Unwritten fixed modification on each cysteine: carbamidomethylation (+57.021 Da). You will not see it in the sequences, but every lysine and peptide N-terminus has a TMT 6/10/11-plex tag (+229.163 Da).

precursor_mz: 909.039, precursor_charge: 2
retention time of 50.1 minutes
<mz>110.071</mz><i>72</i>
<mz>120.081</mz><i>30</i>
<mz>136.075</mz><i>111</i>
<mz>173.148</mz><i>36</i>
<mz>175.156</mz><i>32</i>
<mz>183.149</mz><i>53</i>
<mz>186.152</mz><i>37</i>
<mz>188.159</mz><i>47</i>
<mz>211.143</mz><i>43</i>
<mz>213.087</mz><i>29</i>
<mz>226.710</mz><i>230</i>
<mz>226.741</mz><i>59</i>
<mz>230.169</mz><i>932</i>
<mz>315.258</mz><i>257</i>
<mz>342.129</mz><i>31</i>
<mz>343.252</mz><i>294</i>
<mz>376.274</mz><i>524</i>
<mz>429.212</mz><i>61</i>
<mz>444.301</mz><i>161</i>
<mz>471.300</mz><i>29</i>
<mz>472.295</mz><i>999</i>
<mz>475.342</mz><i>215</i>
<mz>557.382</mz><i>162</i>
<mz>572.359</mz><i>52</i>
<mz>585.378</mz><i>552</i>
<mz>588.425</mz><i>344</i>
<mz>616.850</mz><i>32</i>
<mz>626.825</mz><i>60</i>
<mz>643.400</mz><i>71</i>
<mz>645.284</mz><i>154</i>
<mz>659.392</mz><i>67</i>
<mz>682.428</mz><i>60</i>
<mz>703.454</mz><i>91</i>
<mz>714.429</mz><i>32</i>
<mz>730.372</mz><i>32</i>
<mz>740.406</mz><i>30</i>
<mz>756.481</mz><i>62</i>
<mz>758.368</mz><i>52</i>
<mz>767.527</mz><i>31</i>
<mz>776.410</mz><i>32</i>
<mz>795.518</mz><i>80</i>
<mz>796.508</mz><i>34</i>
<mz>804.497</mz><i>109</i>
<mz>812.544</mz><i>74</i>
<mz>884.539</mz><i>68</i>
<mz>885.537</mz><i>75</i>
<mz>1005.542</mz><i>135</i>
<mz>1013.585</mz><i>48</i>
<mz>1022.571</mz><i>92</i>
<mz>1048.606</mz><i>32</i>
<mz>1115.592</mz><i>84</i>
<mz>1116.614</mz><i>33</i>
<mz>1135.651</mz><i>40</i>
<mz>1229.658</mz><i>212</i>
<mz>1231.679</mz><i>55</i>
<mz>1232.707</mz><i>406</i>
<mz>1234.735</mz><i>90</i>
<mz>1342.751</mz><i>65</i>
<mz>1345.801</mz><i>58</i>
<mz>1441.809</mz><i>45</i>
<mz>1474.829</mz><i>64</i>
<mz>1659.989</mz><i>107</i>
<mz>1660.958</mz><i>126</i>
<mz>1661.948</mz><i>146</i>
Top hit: IELPLW(+31.99)TDIVK 90%
Mods: dioxidation on W6
Elemental formula: C80[13C]8H143N15[15N]2O23
Calculated monoisotopic mass: 1816.0752 Da
Explained intensity: 76%
Bond coverage: 10 of 10
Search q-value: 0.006
Stretches of unproven order: none
Annotation: b2 (472.295); cleaved tag (230.169); b3 (585.378); y1 (376.274); y8 (1232.707); y3 (588.425); b1 (343.252); a1 (315.258); y2 (475.342); b8 (1229.658); a3 (557.382); a2 (444.301); int(PLW(+31.99)TD) (645.284); y6-NH3 (1005.542); y5 (804.497); y6 (1022.571); y4 (703.454); b5 (795.518); b9 (1342.751); y10 (1474.829); int(PLW(+31.99)) (429.212); b4 (682.428); y9 (1345.801); int(LP-CO) (183.149); int(PLW(+31.99)TDI) (758.368); b6 (1013.585); b10 (1441.809); int(LP) (211.143); y7 (1135.651); b5 isotope (796.508); y8++ (616.850); a5 (767.527)

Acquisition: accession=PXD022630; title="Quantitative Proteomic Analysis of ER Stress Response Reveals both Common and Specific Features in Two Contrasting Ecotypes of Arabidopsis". Sampled organism(s): Arabidopsis thaliana. Whole 9-day-old seedlings treated 12 h with 5 µg/mL tunicamycin or untreated; urea lysis, TCA precipitation, trypsin digestion, TMT labelling, high-pH reverse-phase fractionation, nanoLC-MS/MS on Q Exactive Plus. Sample conditions: material: whole seedlings. Peptides were generated by digestion with trypsin. Which fragmentation method? HCD.